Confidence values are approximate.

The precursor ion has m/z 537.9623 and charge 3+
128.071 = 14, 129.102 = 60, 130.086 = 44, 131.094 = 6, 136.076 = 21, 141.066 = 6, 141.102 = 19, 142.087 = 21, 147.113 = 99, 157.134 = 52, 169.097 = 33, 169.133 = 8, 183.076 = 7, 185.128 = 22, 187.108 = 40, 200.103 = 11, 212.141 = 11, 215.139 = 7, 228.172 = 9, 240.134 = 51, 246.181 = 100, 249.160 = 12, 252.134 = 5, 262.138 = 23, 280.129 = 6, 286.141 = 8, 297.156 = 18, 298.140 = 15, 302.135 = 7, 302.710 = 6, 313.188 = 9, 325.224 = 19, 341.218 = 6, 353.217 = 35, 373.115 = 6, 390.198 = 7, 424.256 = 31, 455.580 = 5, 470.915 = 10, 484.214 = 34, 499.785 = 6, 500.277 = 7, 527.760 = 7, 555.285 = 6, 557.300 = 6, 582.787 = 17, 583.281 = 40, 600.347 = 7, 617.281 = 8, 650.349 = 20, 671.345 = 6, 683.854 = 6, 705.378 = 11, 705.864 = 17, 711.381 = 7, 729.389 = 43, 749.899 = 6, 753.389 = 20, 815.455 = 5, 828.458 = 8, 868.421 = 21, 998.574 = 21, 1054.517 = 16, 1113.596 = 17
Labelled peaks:
  147.113 y(1)+ +K
  246.181 y(2)+ +V
  729.389 y(6)+
  828.458 y(7)+ +V
  998.574 y(9)+ +GL
  499.785 y(9)++
  1113.596 y(10)+ +D
  557.300 y(10)++
  650.349 y(11)++ +K[+58.0055]
  749.899 y(13)++ +AQ
  185.128 b(2)+ +LA
  313.188 b(3)+ +Q
  671.345 b(6)+ +K[+58.0055]DG
  683.854 b(12)++
  129.102 y(1)-H2O+
  130.086 y(1)-NH3+
  228.172 y(2)-H2O+
  711.381 y(6)-H2O+
  705.378 y(12)-H2O++
  705.864 y(12)-NH3++
  157.134 a(2)+
  200.103 internal-AQ
  286.141 internal-DGL
  302.135 internal-K[+58.0055]D
  484.214 internal-PRDD
  583.281 internal-PRDDV
Shortlist:
* LAQK[+58.0055]DGLVPRDDVK, probability 75%
Neutral mass: 1610.865 Da

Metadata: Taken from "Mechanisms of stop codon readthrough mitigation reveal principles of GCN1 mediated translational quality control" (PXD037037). Species in the dataset: Caenorhabditis elegans and Homo sapiens. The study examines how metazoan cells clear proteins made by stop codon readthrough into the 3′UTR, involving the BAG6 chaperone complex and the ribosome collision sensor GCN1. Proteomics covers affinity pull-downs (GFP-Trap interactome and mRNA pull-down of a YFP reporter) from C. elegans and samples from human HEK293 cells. Digestion was done with trypsin. These are HCD spectra acquired on Q Exactive HF.